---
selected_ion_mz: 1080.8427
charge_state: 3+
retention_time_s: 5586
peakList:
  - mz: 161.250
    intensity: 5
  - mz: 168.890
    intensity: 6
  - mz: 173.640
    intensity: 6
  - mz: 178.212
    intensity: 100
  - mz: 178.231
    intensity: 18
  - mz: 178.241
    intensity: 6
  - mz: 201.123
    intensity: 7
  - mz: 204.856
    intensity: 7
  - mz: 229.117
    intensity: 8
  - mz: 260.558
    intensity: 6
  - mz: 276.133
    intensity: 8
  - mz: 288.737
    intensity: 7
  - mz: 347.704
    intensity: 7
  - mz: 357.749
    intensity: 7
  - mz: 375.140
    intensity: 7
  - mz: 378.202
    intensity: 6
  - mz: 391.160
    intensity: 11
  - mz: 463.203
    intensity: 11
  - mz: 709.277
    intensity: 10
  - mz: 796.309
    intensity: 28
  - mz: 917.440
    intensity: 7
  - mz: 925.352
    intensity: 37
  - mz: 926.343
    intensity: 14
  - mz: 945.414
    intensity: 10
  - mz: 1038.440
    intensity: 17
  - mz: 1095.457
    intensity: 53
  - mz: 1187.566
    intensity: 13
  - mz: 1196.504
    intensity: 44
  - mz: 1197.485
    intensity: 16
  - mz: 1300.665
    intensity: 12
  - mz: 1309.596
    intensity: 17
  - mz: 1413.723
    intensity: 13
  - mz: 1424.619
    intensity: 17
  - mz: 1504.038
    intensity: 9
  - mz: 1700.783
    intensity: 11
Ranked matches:
#1 DLTQEQTEK(gg)LLQFQDLTGIESMDQC(cam)R (prob. 99%)
Mods: a diglycine remnant of ubiquitin on K9 and carbamidomethylation on C25
Formula: C134H218N38O51S2
Monoisotopic mass: 3239.5075 Da
Precursor mass error: -0.4 ppm
Backbone bonds with an ion: 12 of 25
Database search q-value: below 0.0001
Order not shown by the fragments: D1-L2, T3-E8, Q12-Q14, M22-R26
Assignments: y5 (709.277); y6 (796.309); y7 (925.352); y8 (1038.440); y9 (1095.457); y10 (1196.504); y11 (1309.596); y12 (1424.619); b2 (229.117); b8 (945.414); b9 (1187.566); b11 (1413.723); a2 (201.123); internal QF (276.133); internal FQD (391.160)

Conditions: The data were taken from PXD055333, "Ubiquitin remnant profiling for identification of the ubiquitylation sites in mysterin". Organism(s): Homo sapiens. The sample: strain: HEK293T; material: cells; extract: K-ε-GG ubiquitin remnant peptide enrichment. The digest was prepared with trypsin. Instrument: Orbitrap Fusion Lumos (fragmentation by HCD).